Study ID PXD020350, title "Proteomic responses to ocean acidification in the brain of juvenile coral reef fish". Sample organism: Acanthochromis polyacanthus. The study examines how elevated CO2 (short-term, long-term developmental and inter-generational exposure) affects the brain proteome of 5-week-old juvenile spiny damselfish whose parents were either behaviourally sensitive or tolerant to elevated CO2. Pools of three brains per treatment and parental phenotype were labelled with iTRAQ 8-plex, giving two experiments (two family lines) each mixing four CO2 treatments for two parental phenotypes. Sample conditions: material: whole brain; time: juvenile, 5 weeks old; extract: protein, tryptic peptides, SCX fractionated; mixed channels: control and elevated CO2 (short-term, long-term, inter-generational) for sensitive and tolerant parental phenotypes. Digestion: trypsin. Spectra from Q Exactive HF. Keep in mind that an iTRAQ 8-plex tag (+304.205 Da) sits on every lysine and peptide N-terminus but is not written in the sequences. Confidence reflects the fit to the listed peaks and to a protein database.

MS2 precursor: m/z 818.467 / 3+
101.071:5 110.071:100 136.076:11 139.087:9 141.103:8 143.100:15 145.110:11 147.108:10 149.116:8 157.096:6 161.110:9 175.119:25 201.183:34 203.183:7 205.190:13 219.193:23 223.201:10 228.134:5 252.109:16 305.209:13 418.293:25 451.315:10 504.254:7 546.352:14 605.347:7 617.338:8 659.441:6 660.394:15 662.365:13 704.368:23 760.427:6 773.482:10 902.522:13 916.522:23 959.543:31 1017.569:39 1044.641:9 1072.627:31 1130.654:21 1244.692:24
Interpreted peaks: 175.119 y1 +R, 504.254 y4 +QSN, 617.338 y5 +I, 704.368 y6 +S, 916.522 y8 +VL, 1017.569 y9 +T, 1130.654 y10 +L, 1244.692 y11 +N, 418.293 b1 +L, 546.352 b2 +Q, 660.394 b3 +N, 773.482 b4 +L, 902.522 b5 +E, 959.543 b6 +G, 1072.627 b7 +L, 605.347 b8++ +H, 662.365 b9++ +N, 760.427 b11-H2O++, 1044.641 a7, 228.134 NL internal, 252.109 HN internal, 101.071 immonium Q, 110.071 immonium H
Proposed peptides:
#1 LQNLEGLHNLTVLSIQSNR - 0.99
Chemical formula: C99[13C]7H181N32[15N]O33
Intensity explained: 70%
Bond coverage: 15 of 18
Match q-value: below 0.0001
Source protein: Protein phosphatase 1 regulatory subunit 7 (A0A3Q1GTM3)
Location: 208-226
Order not shown by the fragments: V12-L13, Q16-N18